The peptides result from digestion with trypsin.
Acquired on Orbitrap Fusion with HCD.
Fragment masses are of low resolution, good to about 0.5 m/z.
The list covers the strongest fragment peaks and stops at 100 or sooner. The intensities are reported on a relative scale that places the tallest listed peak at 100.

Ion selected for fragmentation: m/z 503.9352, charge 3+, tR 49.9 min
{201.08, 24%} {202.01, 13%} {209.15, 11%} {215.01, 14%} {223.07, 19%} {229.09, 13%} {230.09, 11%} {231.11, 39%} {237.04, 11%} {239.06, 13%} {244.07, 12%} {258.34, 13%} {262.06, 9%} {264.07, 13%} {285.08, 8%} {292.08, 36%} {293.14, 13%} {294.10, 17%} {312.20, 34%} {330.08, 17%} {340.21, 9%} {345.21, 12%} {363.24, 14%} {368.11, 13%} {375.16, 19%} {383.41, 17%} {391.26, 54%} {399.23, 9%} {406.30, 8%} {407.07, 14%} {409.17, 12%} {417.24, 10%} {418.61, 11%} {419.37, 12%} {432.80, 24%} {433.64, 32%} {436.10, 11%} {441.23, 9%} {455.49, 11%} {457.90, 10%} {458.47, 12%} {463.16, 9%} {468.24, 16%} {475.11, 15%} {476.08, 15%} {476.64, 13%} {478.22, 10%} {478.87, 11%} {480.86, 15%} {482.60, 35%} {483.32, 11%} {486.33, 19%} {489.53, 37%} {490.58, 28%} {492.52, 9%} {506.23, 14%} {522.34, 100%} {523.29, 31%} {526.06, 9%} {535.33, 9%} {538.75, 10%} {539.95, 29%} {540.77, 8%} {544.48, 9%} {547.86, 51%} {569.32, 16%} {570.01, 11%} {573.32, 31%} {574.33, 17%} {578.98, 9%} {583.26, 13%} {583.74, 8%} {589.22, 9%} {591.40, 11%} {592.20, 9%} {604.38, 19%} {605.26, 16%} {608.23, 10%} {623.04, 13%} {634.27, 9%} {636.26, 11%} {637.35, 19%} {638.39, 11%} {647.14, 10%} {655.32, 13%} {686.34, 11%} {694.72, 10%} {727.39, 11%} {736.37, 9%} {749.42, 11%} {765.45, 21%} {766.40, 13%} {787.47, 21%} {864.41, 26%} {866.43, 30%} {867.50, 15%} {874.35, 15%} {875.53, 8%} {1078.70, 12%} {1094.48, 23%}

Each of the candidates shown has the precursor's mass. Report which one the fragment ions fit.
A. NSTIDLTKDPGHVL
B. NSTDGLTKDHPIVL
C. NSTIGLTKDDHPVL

Answer: A
b and y ions matched in the spectrum: 15 for A, 10 for B and 9 for C.

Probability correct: 99%
Peak labels:
231.11	y2
522.34	y5
637.35	y6
765.45	y7
383.41	y7 2+
866.43	y8
433.64	y8 2+
1094.48	y10
547.86	y10 2+
604.38	y11 2+
285.08	b3-H2O
523.29	y5 13C
766.40	y7 13C
867.50	y8 13C